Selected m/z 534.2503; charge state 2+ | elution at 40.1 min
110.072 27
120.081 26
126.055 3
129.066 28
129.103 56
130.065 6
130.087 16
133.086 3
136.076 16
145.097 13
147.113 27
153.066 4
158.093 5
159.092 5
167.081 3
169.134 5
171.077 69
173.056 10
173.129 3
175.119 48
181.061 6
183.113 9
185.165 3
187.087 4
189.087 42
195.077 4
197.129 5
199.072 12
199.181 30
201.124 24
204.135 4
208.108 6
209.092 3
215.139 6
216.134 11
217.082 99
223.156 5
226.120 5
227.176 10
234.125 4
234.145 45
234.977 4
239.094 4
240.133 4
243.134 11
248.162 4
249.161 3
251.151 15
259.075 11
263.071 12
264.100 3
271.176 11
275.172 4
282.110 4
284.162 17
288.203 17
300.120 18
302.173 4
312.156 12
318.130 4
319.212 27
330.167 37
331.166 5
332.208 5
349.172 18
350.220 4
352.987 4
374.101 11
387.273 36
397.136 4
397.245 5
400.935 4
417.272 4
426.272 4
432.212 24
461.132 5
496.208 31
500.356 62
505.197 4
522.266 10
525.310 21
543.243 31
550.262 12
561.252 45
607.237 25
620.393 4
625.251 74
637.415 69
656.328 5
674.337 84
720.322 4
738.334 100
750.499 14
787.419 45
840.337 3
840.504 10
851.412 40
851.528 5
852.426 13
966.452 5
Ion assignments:
- y1-H2O, 129.103
- y1-NH3, 130.087
- y1, 147.113
- a2, 189.087
- b2-H2O, 199.072
- y2-H2O, 216.134
- b2, 217.082
- y2, 234.145
- a3, 302.173
- b3-H2O, 312.156
- b3, 330.167
- y3-H2O, 331.166
- y3, 349.172
- y4-CH4SO, 432.212
- y4, 496.208
- internal IEM[Oxidation]D, 505.197
- y5-CH4SO, 561.252
- y5-H2O, 607.237
- y5, 625.251
- y6-CH4SO, 674.337
- y6-H2O, 720.322
- y6, 738.334
- y7-CH4SO, 787.419
- y7, 851.412
- y8, 966.452
Top candidate: TDIIEM[Oxidation]DSK 99%
Modifications: oxidation on M6
Monoisotopic mass: 1066.4852 Da
Mass error: +0.8 ppm
Intensity explained: 48%
Bonds covered: 8 of 8

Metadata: Derived from Homo sapiens. The method of fragmentation was HCD.